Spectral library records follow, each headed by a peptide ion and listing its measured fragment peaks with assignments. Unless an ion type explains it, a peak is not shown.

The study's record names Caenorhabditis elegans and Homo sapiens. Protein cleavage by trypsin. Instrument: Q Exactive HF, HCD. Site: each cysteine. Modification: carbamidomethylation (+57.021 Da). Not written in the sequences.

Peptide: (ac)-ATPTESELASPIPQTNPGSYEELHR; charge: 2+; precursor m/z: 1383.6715
(199.1077, 7) internal-TP; (226.1183, 4) internal-PQ; (294.1441, 4) b3-H2O; (310.1389, 21) internal-PTE-H2O; (312.1830, 7) y2; (328.1507, 19) internal-PTE; (395.1916, 8) b4-H2O; (413.2044, 6) b4
(415.1812, 12) internal-PTES; (425.2629, 11) y3; (441.2094, 7) internal-PQTN; (524.2346, 29) b5-H2O; (542.2460, 23) b5; (544.2267, 14) internal-PTESE; (554.3044, 8) y4; (611.2628, 8) b6-H2O
(629.2852, 7) b6; (657.3076, 13) internal-PTESEL; (740.3116, 28) b7-H2O; (755.8548, 5) y13-NH3^2; (758.3279, 10) b7; (764.3618, 12) y13^2; (764.8651, 18) y13^2 iso1; (846.4012, 5) y6
(853.3926, 6) b8-H2O; (871.4057, 15) b8; (924.4250, 4) b9-H2O; (942.4416, 7) b9; (990.4606, 4) y8; (1087.5166, 31) y9; (1201.5537, 10) y10; (1302.5958, 10) y11
(1510.6796, 8) y13-NH3; (1527.7205, 71) y13; (1528.7185, 100) y13 iso1; (1720.8188, 4) y15-NH3; (1737.8671, 38) y15; (1807.8615, 4) y16-NH3; (1824.9132, 19) y16; (1895.9418, 13) y17
Confidence: 99%

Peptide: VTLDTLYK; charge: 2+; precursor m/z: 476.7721
(72.0814, 100) immonium V; (74.0608, 10) immonium T; (84.0815, 10) immonium K-NH3; (86.0970, 39) immonium L/I; (88.0398, 3) immonium D; (129.1021, 15) y1-H2O; (130.0866, 10) y1-NH3; (136.0757, 15) immonium Y
(147.1129, 18) y1; (173.1285, 45) a2; (183.1132, 9) b2-H2O; (187.1439, 20) internal-TL-CO; (197.1280, 4) internal-TL-H2O; (201.1235, 21) b2; (215.1391, 11) internal-TL; (217.0811, 3) internal-DT
(229.1191, 6) internal-LD; (292.1651, 4) y2-H2O; (310.1757, 29) y2; (312.1567, 12) internal-TLD-H2O; (330.1653, 18) internal-TLD; (423.2601, 6) y3; (431.2135, 5) internal-TLDT; (493.2309, 3) internal-DTLY
(524.3101, 10) y4; (639.3350, 13) y5; (752.4189, 20) y6; (853.4673, 14) y7
Confidence: 99%

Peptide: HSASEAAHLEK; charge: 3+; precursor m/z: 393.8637
(84.0451, 9) immonium E-H2O; (84.0814, 29) immonium K-NH3; (86.0971, 15) immonium L/I; (102.0556, 12) immonium E; (110.0717, 100) immonium H; (129.1026, 24) y1-H2O; (130.0865, 20) y1-NH3; (131.0816, 15) internal-SA-CO
(141.0659, 4) internal-SA-H2O; (147.1130, 23) y1; (159.0767, 10) internal-SA; (209.1041, 5) internal-AH; (223.1556, 6) internal-HL-CO; (225.0984, 13) b2; (251.1498, 10) internal-HL; (258.1453, 4) y2-H2O
(263.6524, 9) y4^2; (276.1547, 4) y2; (280.1398, 6) internal-AAH; (322.1888, 5) internal-AHL; (365.1564, 7) b4-H2O; (383.1674, 6) b4; (387.1699, 4) b8-H2O^2; (389.2379, 7) y3
(396.1764, 9) b8^2; (494.1974, 5) b5-H2O; (512.2106, 5) b5; (526.2991, 5) y4; (583.2455, 4) b6; (597.3317, 3) y5; (636.2728, 4) b7-H2O; (654.2866, 7) b7
(668.3706, 4) y6
Confidence: 99%

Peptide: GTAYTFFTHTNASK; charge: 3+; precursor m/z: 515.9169
(110.0717, 31) immonium H; (120.0811, 86) immonium F; (129.1024, 60) y1-H2O; (130.0864, 36) y1-NH3; (131.0816, 56) a2; (136.0758, 100) immonium Y; (141.0659, 62) b2-H2O; (145.0971, 16) internal-TA-CO
(147.1128, 64) y1; (159.0766, 46) b2; (173.0921, 8) internal-TA; (207.1130, 49) internal-AY-CO; (212.1031, 42) b3-H2O; (216.1345, 7) y2-H2O; (221.1284, 61) internal-TF-CO; (230.1140, 9) b3
(234.1447, 20) y2; (235.1075, 22) internal-AY; (237.1230, 23) internal-YT-CO; (239.1131, 8) internal-TH; (247.1075, 16) internal-YT-H2O; (249.1239, 27) internal-TF; (265.1189, 16) internal-YT; (305.1800, 8) y3
(318.1450, 13) internal-TAY-H2O; (329.1679, 10) y6^2; (336.1551, 14) internal-TAY; (379.6943, 15) y7^2; (419.2275, 12) y4; (453.2264, 19) y8^2; (517.7557, 9) y9-H2O^2; (520.2728, 21) y5
(526.7628, 16) y9^2; (568.2805, 10) y10-H2O^2; (577.2875, 18) y10^2; (657.3334, 25) y6; (758.3795, 34) y7; (905.4501, 33) y8; (1052.5247, 14) y9; (1153.5563, 9) y10
Confidence: 99%

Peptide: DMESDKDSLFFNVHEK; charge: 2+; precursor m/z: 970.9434
(147.1126, 34) y1; (201.1235, 12) internal-SL; (219.0798, 68) a2; (244.1286, 11) internal-DK; (247.0746, 51) b2; (258.1450, 29) y2-H2O; (267.1093, 42) internal-HE; (276.1560, 27) y2
(298.1393, 10) internal-DSL-H2O; (316.1502, 36) internal-DSL; (366.1738, 10) internal-VHE; (376.1177, 32) b3; (413.2136, 100) y3; (512.2808, 17) y4; (626.3242, 19) y5; (682.3542, 11) y11^2
(773.3885, 26) y6; (821.2988, 19) b7; (920.4658, 37) y7; (962.4308, 14) p-NH3^2; (1120.5685, 23) y9; (1168.4767, 10) b10; (1235.5986, 35) y10; (1363.6853, 10) y11
Confidence: 99%